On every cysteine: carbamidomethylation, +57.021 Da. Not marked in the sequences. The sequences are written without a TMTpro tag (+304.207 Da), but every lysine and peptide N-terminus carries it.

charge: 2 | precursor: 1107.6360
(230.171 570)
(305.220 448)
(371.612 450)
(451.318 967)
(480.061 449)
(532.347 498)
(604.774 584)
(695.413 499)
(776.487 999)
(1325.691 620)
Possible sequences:
1. NLYSLDLSDLPLDK (90%)
Formula: C88[13C]14H166N18[15N]4O31
Theoretical neutral mass: 2213.2440 Da
Share of listed intensity explained: 59%
Backbone bonds with an ion: 5 of 13
Protein match: Ral GTPase-activating protein subunit alpha-1 (Ralgapa1, Q6GYP7)
Organism: Mus musculus
Precursor neutral mass: 2213.257 Da
Residues the ladder does not order: N1-L2, S4-D9, P11-D13
Labelled peaks: 776.49 (y4) | 451.32 (y1) | 1325.69 (b9) | 695.41 (b3) | 532.35 (b2)

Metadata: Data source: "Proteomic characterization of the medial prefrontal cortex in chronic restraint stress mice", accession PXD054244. Source organism: Mus musculus. Recorded for this sample: material: medial prefrontal cortex. Enzyme used for proteolysis: trypsin. Tandem mass spectra were obtained on Orbitrap Fusion Lumos.